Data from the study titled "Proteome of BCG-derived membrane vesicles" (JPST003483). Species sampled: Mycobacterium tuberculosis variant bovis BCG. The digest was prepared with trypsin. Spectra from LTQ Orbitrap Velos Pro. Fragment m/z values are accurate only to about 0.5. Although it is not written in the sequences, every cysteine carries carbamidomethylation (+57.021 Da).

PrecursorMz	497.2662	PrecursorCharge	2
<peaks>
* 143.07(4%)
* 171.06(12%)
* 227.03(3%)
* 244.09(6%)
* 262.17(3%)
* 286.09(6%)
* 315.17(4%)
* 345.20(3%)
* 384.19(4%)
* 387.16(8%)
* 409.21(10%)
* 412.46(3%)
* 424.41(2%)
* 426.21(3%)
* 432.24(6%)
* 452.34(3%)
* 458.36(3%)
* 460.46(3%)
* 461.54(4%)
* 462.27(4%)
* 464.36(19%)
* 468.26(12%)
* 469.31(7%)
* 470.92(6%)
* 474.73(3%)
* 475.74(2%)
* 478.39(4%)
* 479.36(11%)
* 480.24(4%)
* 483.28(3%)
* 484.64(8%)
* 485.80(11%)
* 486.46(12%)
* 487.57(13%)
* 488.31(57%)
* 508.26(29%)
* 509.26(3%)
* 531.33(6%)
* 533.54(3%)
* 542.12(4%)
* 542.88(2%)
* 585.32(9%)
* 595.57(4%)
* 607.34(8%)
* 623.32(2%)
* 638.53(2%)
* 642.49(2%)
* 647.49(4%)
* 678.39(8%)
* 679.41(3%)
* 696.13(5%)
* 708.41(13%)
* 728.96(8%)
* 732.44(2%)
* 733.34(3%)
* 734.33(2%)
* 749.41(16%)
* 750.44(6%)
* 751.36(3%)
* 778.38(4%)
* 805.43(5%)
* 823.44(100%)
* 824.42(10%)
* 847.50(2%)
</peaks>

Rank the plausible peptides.
AVDTVVFDK (0.99)

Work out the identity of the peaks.
y2 +DK 262.17
y3 +F 409.21
y4 +V 508.26
y5 +V 607.34
y6 +T 708.41
y7 +D 823.44
b2 +AV 171.06
b3 +D 286.09
b4 +T 387.16
b6 +VV 585.32
b7 +F 732.44
b8 +D 847.50
y2-H2O 244.09
y7-H2O 805.43
b5-H2O 468.26
a2 143.07
precursor-H2O++ 488.31
y4 M+1 509.26
y7 M+1 824.42

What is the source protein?
Copper-exporting P-type ATPase (ctpA, P9WPU1), residues 436 to 444.

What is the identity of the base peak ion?
Peak m/z 823.44 -> y7: the last 7 residues (DTVVFDK), charge 1+.

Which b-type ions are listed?
b2, b3, b4, b6, b7 and b8.

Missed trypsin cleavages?
Missed sites: 0.